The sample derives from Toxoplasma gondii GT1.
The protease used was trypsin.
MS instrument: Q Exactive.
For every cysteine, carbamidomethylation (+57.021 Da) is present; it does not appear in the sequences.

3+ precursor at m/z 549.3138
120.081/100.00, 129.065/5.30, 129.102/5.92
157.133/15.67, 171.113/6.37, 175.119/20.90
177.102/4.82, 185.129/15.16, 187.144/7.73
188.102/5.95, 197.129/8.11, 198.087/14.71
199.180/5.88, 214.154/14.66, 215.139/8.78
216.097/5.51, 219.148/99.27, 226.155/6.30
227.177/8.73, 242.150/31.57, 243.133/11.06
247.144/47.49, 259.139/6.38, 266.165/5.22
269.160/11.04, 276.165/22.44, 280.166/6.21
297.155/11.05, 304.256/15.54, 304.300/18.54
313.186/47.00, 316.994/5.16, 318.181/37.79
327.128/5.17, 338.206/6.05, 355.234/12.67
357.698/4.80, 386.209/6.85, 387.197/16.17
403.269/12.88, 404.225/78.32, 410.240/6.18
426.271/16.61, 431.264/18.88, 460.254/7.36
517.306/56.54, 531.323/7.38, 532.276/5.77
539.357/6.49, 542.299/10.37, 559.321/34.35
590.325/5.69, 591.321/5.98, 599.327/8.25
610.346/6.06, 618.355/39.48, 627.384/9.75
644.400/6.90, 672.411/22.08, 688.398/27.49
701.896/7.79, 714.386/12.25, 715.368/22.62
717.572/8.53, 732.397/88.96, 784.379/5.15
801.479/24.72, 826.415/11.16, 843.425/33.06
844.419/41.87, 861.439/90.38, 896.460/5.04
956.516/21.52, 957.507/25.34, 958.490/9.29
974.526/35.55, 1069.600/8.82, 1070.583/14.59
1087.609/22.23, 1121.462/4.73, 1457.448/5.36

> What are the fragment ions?
175.119 (y(1) +R), 276.165 (y(2) +T), 404.225 (y(3) +Q), 517.306 (y(4) +I), 618.355 (y(5) +T), 732.397 (y(6) +N), 861.439 (y(7) +E), 974.526 (y(8) +L), 1087.609 (y(9) +I), 247.144 (b(2) +FV), 318.181 (b(3) +A), 431.264 (b(4) +L), 559.321 (b(5) +Q), 672.411 (b(6) +I), 259.139 (y(2)-17), 386.209 (y(3)-18), 387.197 (y(3)-17), 714.386 (y(6)-18), 715.368 (y(6)-17), 357.698 (y(6)-18^2), 843.425 (y(7)-18), 844.419 (y(7)-17), 956.516 (y(8)-18), 957.507 (y(8)-17), 1069.600 (y(9)-18), 1070.583 (y(9)-17), 599.327 (y(10)-18^2), 542.299 (b(5)-17), 219.148 (a(2)), 403.269 (a(4)), 157.133 (int. AL-28), 171.113 (int. VA), 185.129 (int. AL), 187.144 (int. TI-28), 188.102 (int. NT-28), 197.129 (int. TI-18), 198.087 (int. NT-18), 199.180 (int. IL-28), 214.154 (int. LQ-28), 215.139 (int. TI), 216.097 (int. NT), 227.177 (int. IL), 242.150 (int. LQ), 243.133 (int. LE), 313.186 (int. ALQ), 355.234 (int. LQI), 426.271 (int. ALQI), 120.081 (immonium F)

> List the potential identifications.
FVALQILENTIQTR (very high)

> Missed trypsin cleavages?
The peptide contains none.